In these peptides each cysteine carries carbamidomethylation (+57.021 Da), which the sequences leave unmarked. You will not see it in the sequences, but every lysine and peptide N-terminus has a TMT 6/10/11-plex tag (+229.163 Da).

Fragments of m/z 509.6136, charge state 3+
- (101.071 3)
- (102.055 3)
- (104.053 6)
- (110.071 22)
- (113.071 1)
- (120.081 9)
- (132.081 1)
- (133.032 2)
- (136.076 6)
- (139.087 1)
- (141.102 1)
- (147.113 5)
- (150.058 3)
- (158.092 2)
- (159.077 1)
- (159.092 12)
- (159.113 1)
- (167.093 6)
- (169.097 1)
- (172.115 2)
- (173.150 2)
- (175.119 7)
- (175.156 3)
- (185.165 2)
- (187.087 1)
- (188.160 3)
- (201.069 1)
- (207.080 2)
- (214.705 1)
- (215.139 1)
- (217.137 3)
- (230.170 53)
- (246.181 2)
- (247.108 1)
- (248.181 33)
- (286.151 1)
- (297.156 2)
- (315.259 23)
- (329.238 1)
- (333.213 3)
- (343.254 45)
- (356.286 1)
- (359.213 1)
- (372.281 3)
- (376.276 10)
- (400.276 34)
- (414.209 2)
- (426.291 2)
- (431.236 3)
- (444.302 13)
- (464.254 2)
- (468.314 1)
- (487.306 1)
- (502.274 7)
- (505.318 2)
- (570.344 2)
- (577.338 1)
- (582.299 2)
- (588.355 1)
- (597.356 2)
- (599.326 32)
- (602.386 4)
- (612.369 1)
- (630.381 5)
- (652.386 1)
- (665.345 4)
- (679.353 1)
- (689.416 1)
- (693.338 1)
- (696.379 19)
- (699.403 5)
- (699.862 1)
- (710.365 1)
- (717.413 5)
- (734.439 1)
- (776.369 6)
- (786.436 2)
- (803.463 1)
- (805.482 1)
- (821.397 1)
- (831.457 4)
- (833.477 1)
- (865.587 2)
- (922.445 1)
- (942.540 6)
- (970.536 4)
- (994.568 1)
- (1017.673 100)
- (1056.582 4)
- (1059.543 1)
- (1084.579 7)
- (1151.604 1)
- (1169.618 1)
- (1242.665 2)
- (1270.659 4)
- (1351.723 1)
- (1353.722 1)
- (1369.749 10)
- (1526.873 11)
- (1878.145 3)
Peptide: ITWSNPPAQGAR
Chance of being right: 0.99
Alternatives: none in contention
Cleavages seen: 9 of 11 | From protein: Aspartate aminotransferase, cytoplasmic (GOT1, P17174) | Residues: 294-305 | Protein's organism: Homo sapiens | Precursor neutral mass: 1525.819 Da | Order not shown by the fragments: Q9-A11
Marked peaks: 175.119: y1 | 431.236: y4 | 502.274: y5 | 599.326: y6 | 696.379: y7 | 343.254: b1 | 444.302: b2 | 630.381: b3 | 717.413: b4 | 831.457: b5 | 158.092: y1-NH3 | 286.151: y3-NH3 | 414.209: y4-NH3 | 582.299: y6-NH3 | 679.353: y7-NH3 | 426.291: b2-H2O | 612.369: b3-H2O | 699.403: b4-H2O | 315.259: a1 | 602.386: a3 | 689.416: a4 | 803.463: a5 | 297.156: PAQ internal | 101.071: imm Q | 159.092: imm W | 230.170: cleaved tag

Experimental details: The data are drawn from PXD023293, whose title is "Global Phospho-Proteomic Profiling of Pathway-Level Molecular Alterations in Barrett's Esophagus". Organism of origin: Homo sapiens. Recorded for this sample: material: esophageal biopsy; multiplexed: Barrett's esophagus, paired adjacent normal and non-Barrett's control biopsies. Protein cleavage by trypsin. Mass spectrometer: Q Exactive HF-X. Processing: isotope clusters collapsed and converted to charge 1; other peaks left as measured.